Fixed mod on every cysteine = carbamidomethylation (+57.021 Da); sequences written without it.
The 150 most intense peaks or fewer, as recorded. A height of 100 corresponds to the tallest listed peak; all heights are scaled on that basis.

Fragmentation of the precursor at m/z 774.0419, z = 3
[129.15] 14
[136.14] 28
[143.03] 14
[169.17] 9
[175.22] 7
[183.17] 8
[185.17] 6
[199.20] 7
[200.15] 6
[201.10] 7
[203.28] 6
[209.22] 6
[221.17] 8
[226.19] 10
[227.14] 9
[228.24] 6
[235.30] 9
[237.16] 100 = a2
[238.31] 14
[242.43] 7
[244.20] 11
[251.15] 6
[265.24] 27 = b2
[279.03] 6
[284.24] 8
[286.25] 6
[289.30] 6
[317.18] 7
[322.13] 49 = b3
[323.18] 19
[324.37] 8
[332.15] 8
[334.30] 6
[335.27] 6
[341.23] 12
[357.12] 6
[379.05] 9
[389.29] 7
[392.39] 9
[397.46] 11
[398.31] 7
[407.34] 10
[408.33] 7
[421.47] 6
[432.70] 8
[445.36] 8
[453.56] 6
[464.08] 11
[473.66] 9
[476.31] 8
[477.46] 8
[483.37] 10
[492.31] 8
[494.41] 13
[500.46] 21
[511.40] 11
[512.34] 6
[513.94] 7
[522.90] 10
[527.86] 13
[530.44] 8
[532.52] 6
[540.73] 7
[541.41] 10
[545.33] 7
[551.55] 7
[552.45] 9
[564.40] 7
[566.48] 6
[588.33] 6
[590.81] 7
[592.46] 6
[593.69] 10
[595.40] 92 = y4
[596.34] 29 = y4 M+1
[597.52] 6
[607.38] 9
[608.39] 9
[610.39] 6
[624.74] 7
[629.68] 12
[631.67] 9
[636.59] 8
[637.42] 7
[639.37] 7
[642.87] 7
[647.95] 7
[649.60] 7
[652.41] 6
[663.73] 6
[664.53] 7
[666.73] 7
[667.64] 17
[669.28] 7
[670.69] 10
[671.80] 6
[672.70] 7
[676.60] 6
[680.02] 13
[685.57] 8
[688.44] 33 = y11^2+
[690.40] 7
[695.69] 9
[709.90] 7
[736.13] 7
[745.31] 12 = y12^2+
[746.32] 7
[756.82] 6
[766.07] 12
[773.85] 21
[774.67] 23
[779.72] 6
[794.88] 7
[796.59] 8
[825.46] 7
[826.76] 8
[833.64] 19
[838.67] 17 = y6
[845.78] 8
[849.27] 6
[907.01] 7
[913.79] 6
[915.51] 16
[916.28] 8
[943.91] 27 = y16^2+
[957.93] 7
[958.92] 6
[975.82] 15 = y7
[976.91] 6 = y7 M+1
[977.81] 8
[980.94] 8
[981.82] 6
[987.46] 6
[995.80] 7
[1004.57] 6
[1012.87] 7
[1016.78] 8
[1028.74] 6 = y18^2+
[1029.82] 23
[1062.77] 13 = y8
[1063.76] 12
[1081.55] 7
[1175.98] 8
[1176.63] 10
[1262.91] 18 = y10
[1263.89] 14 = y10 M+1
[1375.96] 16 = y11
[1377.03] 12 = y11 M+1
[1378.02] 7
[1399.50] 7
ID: TYGLGPENIISLSHQDPCYR
Match probability: 0.99
Modifications: only the fixed ones; Error: +3.7 ppm; Backbone bonds with an ion: 10 of 19; Protein: Epididymal-specific lipocalin-9 isoform X1 (A0A287A022); Measured neutral mass: 2319.104 Da

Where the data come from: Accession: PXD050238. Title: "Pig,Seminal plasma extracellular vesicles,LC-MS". The sample analysed here came from Sus scrofa domesticus. Proteomics of seminal plasma extracellular vesicles from boars with extremely high or low sperm motility, to find protein biomarkers related to sperm motility. Twelve boars were studied, six per motility group. Experimental condition: strain: Yorkshire; material: seminal plasma extracellular vesicles; extract: ultracentrifugation-isolated vesicles, urea lysis, FASP trypsin digest. Digestion protease: trypsin. Spectra were acquired by HCD fragmentation; the instrument was Orbitrap Fusion. Expect fragment mass errors of up to 0.5 m/z.